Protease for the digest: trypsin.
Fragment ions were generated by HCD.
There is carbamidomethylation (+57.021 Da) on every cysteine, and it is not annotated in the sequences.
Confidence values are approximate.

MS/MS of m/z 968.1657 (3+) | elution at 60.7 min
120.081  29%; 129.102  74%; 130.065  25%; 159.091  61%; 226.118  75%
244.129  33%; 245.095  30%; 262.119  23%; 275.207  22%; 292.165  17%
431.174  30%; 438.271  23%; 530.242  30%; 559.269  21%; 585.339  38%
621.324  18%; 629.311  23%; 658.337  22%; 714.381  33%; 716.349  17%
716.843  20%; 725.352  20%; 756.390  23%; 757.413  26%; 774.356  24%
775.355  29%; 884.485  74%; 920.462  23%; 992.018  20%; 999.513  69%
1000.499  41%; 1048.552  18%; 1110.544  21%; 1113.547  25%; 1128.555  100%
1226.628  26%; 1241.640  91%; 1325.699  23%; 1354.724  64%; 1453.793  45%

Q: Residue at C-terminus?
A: Lysine (K)

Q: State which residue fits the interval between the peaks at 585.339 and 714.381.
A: The gap is 129.042, which matches glutamate (E), residue mass 129.043.

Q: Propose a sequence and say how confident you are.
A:
1. GSVFNTWKPM[+15.9949]WVVLLEDGIEFYKK (99%)

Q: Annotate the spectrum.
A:
m/z 275.207: y2
m/z 438.271: y3
m/z 585.339: y4
m/z 714.381: y5
m/z 884.485: y7
m/z 999.513: y8
m/z 1128.555: y9
m/z 1241.640: y10
m/z 621.324: y10++
m/z 1354.724: y11
m/z 1453.793: y12
m/z 992.018: y16++
m/z 244.129: b3
m/z 920.462: b8
m/z 725.352: b12++
m/z 129.102: y1-H2O
m/z 1110.544: y9-H2O
m/z 226.118: b3-H2O
m/z 774.356: b7-H2O
m/z 716.349: b12-H2O++
m/z 716.843: b12-NH3++
m/z 245.095: int(PM[+15.9949])
m/z 262.119: int(FN)
m/z 292.165: int(YK)
m/z 431.174: int(PM[+15.9949]W)
m/z 530.242: int(PM[+15.9949]WV)
m/z 559.269: int(WKPM[+15.9949])
m/z 629.311: int(PM[+15.9949]WVV)
m/z 120.081: immonium F
m/z 159.091: immonium W

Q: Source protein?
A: Pleckstrin (PLEK, P08567), residues 15 to 38.